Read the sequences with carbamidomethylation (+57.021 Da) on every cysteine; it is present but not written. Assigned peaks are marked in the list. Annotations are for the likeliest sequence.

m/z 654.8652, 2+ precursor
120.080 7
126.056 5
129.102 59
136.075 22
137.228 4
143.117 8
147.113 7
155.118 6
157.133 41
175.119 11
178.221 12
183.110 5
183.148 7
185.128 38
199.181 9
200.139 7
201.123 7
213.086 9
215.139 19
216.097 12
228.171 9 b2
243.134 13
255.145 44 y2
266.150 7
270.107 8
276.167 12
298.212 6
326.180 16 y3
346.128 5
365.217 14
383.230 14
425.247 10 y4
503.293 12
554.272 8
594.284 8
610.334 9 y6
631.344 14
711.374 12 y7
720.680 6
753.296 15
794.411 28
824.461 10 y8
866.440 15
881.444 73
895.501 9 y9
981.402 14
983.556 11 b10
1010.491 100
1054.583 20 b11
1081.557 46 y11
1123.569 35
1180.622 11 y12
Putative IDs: {"KVADALTNAVAHV": 0.99}
PTMs: none
Elemental formula: C57H97N17O18
Calculated mass: 1307.7197 Da
Share of listed intensity explained: 23%
Bonds covered: 9 of 12
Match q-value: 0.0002
Protein match: Hemoglobin subunit alpha (HBA1, P69905)
Location: 62-74
Specificity: one end was not made by the enzyme

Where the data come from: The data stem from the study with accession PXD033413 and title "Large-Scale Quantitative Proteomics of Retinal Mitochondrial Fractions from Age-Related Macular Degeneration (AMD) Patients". The sample originates from Homo sapiens. Recorded for this sample: material: retinal pigment epithelium, organelle-enriched fraction; clinical group: no AMD (Minnesota Grading System stage 1). Digestion protease: trypsin. MS instrument: Orbitrap Fusion Lumos.